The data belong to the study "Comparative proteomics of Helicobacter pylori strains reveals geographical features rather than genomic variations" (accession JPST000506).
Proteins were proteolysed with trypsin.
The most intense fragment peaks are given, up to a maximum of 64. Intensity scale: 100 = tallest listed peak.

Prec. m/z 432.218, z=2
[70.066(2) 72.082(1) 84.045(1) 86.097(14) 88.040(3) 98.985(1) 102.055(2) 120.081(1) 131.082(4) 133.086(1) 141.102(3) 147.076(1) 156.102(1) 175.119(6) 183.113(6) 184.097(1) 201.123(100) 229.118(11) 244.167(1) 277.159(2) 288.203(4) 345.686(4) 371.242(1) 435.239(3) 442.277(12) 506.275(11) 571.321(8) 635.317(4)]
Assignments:
201.123	a2+
86.097	immonium L/I
442.277	y4-CH4SO+
506.275	y4+
229.118	b2+
571.321	y5-CH4SO+
175.119	y1+
635.317	y5+
288.203	y2+
88.040	a1+
435.239	y3+
102.055	immonium E
84.045	immonium E-H2O
371.242	y3-CH4SO+
Plausible peptides:
  DLEAM[Oxidation]LR (high)
Modifications: oxidation on M5 | Calculated mass: 862.4219 Da | Intensity explained: 85% | Cleavages seen: 5 of 6 | Species: Helicobacter pylori